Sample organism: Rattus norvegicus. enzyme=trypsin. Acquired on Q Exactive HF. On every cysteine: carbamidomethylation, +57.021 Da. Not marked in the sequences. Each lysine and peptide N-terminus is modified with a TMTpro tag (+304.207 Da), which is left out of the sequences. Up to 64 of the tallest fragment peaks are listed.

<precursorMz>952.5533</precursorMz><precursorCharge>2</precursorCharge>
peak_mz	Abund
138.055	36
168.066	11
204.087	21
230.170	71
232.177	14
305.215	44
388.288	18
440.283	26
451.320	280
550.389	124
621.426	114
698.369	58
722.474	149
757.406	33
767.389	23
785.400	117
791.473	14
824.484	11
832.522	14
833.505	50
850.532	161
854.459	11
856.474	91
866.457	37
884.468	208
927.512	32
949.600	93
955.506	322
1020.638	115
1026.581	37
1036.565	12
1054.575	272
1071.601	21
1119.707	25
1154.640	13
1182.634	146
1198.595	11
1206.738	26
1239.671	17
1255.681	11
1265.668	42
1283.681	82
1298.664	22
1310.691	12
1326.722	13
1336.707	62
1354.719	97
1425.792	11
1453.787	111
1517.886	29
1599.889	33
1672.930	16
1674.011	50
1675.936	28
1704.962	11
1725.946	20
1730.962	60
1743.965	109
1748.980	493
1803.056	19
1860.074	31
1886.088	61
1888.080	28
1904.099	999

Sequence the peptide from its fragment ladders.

In neutral form, the 2+ precursor at m/z 952.5533 has a mass of 1903.092 Da.

The y ions, taken from the C-terminus, build up from water plus a proton (19.018):
y1 451.320: +432.302 = K(+304.21)
y2 550.389: +99.069 = V
y3 621.426: +71.037 = A
y4 722.474: +101.048 = T
y5 850.532: +128.058 = Q
y6 949.600: +99.068 = V
y7 1020.638: +71.038 = A
y8 1119.707: +99.069 = V
y9 1206.738: +87.031 = S
From the end of the y ladder to the whole peptide (MH+): 697.36 = an unread stretch

The b ladder begins at 1.007 (a proton) and is read from the N-terminus:
b? 698.369: +697.362 = an unread stretch
b? 785.400: +87.031 = S
b? 884.468: +99.068 = V
b? 955.506: +71.038 = A
b? 1054.575: +99.069 = V
b? 1182.634: +128.059 = Q
b? 1283.681: +101.047 = T
b? 1354.719: +71.038 = A
b? 1453.787: +99.068 = V
Taking water and the last b ion from MH+ leaves 432.30 = K(+304.21)

Partial sequence: <697.362>SVAVQTAVK.

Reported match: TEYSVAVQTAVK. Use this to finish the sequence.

[TMTpro]-TEY accounts for the 697.362 gap (calc. 697.361).
Peptide mass: 1903.091 Da (calculated).

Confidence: firm
Peak labels: y1 451.32; y2 550.39; y3 621.43; y4 722.47; y5 850.53; y6 949.60; y7 1020.64; y8 1119.71; y9 1206.74; b3 698.37; b4 785.40; b5 884.47; b6 955.51; b7 1054.58; b8 1182.63; b9 1283.68; b10 1354.72; b11 1453.79; y5-H2O 832.52; y5-NH3 833.51; b4-H2O 767.39; b5-H2O 866.46; b7-H2O 1036.57; b9-H2O 1265.67; b10-H2O 1336.71; a4 757.41; a5 856.47; a6 927.51; a7 1026.58; a8 1154.64; a9 1255.68; a10 1326.72; a11 1425.79; precursor 1904.10; tag ion 305.22